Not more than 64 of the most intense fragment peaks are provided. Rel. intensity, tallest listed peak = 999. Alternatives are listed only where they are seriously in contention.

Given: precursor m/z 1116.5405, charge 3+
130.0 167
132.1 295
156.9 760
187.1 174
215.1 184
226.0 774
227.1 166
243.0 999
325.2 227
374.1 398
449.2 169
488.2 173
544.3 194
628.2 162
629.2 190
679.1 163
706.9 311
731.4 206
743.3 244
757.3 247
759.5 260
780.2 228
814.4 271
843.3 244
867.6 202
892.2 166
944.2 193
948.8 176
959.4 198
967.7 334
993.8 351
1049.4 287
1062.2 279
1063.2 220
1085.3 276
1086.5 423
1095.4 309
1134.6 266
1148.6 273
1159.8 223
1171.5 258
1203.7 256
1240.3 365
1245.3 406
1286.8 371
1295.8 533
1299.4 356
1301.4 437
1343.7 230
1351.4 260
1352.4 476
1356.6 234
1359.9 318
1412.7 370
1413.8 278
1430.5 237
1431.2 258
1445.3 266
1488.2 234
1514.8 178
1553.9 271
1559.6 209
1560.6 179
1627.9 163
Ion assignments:
743.3,y6
959.4,y8 +CI
1412.7,y13
706.9,y13 2+
757.3,y14 2+ +T
1627.9,y15 +N
814.4,y15 2+
1095.4,y20 2+
1159.8,y21 2+ +E
1351.4,y25 2+
1430.5,y27 2+ +GT
1488.2,y28 2+ +N
243.0,b2 +NQ
374.1,b3 +M
488.2,b4 +N
759.5,b7 +GTL
130.0,y1-NH3
226.0,b2-NH3
628.2,b6-H2O
629.2,b6-NH3
843.3,b8-NH3
215.1,a2
731.4,a7
1413.8,y13 isotope
ID: NQMNGTLTAVESFLTINTGPEGLCIHDGTWK
How sure: 90%
Alternatives: none
Mods: none | Chemical formula: C145H227N39O48S2 | Calculated monoisotopic mass: 3346.5962 Da | Intensity explained: 38% | Bonds covered: 12 of 30 | Protein: Saccharopine dehydrogenase-like oxidoreductase (Sccpdh, Q8R127) | Observed mass: 3346.600 Da | Stretches of unproven order: N1-Q2, G5-T6, T8-V10, S12-I16, G19-L23, C24-I25, H26-K31

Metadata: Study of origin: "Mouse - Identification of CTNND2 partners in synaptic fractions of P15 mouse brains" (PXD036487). Source species: Mus musculus. Sample details: strain: Swiss; material: brain synaptic membrane fraction; time: postnatal day 15. The protease here was trypsin. Fragmentation by HCD; spectra measured on Orbitrap Fusion. Expect fragment mass errors of up to 0.5 m/z.